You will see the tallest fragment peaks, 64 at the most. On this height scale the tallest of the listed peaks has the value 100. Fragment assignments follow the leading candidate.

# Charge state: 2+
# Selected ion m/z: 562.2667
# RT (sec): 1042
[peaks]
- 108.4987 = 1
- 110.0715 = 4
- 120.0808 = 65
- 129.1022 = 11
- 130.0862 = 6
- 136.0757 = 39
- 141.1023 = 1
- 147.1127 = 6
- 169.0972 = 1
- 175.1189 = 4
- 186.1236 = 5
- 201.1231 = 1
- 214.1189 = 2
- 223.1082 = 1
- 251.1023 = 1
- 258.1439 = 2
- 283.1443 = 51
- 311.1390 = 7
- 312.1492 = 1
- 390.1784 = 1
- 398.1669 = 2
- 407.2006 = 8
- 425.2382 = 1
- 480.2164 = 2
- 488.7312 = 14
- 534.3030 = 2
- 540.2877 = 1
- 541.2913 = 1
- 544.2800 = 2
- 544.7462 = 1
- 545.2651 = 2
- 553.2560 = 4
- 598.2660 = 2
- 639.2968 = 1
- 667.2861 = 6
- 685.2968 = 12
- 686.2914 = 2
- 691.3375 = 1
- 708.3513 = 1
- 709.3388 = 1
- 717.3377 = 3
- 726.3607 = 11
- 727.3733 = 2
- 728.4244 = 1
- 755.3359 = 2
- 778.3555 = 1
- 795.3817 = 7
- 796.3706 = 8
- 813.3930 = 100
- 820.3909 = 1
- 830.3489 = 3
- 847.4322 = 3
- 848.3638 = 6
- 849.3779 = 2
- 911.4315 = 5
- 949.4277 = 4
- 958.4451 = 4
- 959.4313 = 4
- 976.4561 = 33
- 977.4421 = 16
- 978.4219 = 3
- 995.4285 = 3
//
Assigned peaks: y1 = 147.1127, y3 = 407.2006, y5 = 726.3607, y6 = 813.3930, y7 = 976.4561, y7++ = 488.7312, b2 = 311.1390, b3 = 398.1669, b5 = 717.3377, y1-H2O = 129.1022, y1-NH3 = 130.0862, y2-H2O = 258.1439, y5-H2O = 708.3513, y5-NH3 = 709.3388, y6-H2O = 795.3817, y6-NH3 = 796.3706, y7-H2O = 958.4451, y7-NH3 = 959.4313, a2 = 283.1443, precursor-H2O++ = 553.2560, int. YS-CO = 223.1082, int. YS = 251.1023, immonium F = 120.0808, immonium Y = 136.0757
Plausible peptides: {"FYSYRMEK": "99%"}
Modifications: none; Molecular formula: C52H74N12O14S; Source protein: Laccase domain-containing protein (Amuc_1498, B2UL47); Position in protein: 199-206; Organism: Akkermansia muciniphila; Precursor neutral mass: 1122.519 Da; Order not fixed by the main ion series: Y4-R5, M6-E7

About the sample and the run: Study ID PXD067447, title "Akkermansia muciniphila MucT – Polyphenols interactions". The sample was obtained from Akkermansia muciniphila ATCC BAA-835. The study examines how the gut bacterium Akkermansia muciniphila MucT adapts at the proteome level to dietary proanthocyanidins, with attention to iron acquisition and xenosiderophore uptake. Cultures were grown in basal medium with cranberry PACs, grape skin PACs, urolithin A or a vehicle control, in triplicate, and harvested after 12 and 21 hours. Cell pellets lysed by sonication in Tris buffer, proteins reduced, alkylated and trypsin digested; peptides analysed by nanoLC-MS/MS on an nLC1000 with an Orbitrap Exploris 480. Conditions of this sample: strain: MucT (ATCC BAA-835); material: cells; medium: basal medium; treatment: vehicle control; time: 21 h. The protease used was trypsin. Peptides were fragmented with HCD and the spectra were recorded on Orbitrap Exploris 480.